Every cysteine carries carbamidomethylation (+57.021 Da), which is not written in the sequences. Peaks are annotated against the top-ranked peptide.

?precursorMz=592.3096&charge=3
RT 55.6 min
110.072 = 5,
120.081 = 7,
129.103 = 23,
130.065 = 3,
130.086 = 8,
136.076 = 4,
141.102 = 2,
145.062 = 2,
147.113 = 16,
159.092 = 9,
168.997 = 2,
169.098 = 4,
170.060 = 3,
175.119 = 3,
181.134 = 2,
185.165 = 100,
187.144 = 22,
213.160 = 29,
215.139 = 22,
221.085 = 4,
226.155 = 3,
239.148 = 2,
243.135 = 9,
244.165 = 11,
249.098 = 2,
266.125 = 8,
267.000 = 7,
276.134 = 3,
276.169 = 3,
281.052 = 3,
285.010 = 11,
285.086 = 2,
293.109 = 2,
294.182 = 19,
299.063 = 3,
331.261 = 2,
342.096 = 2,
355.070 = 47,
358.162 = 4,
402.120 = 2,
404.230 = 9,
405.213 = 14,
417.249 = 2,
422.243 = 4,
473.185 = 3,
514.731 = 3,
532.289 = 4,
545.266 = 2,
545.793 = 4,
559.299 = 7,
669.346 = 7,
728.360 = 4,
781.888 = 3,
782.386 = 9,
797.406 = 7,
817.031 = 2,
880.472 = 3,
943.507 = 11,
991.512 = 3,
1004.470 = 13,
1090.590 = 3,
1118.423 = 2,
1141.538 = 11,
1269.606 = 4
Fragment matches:
110.07,immonium H
120.08,immonium F
129.10,y1-H2O
130.09,y1-NH3
147.11,y1
185.17,a2
213.16,b2
215.14,internal-IE-CO
243.14,internal-IE
266.13,internal-HQ
276.13,internal-QF
276.17,y2-H2O
294.18,y2
358.16,internal-IED
404.23,y3-H2O
405.21,y3-NH3
422.24,y3
473.19,internal-IEDD
532.29,internal-VRFE
545.79,y8²⁺
559.30,y4
781.89,y12²⁺
991.51,y7
1090.59,y8
Rank 1: LVIEDDVRFEHQFK
Confidence: confident
Formula: C81H123N21O24
Theoretical neutral mass: 1773.9050 Da
Precursor mass error: +1.1 ppm
Backbone bonds with an ion: 7 of 13
Species: Homo sapiens
Neutral mass: 1773.907 Da

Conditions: Sample organism: Homo sapiens. Fragmentation was done with HCD.